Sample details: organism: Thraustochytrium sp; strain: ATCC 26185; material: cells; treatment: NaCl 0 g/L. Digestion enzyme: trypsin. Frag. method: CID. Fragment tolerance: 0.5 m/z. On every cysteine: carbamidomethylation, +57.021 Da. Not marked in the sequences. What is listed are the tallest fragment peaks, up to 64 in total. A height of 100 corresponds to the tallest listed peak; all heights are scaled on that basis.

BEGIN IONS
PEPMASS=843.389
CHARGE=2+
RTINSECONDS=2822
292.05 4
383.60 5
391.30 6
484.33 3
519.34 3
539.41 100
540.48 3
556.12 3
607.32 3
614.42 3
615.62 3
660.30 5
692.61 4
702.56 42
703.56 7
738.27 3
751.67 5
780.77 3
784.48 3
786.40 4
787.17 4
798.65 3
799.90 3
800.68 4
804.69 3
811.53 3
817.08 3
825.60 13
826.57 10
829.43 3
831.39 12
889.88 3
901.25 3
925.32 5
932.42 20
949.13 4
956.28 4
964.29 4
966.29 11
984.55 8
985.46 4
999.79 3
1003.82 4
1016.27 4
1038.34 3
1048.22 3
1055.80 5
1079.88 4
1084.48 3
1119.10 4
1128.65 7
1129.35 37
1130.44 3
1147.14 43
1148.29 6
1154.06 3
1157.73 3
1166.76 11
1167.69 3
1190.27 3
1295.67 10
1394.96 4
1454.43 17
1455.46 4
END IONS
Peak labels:
| m/z | ion |
|---|---|
| 539.41 | y5 |
| 702.56 | y6 |
| 831.39 | y7 |
| 932.42 | y8 |
| 1166.76 | y10 |
| 1295.67 | y11 |
| 292.05 | b2 |
| 391.30 | b3 |
| 607.32 | b5 |
| 984.55 | b8 |
| 1454.43 | b12 |
| 966.29 | b8-H2O |
| 1129.35 | b9-H2O |
| 703.56 | y6 isotope |
| 985.46 | b8 isotope |
| 1130.44 | b9-H2O isotope |
| 1167.69 | y10 isotope |
| 1455.46 | b12 isotope |
Possible sequences:
1) MCVESFTEYPPLGR: 0.99
Calculated monoisotopic mass: 1684.7589 Da | Intensity explained: 58% | Backbone bonds with an ion: 9 of 13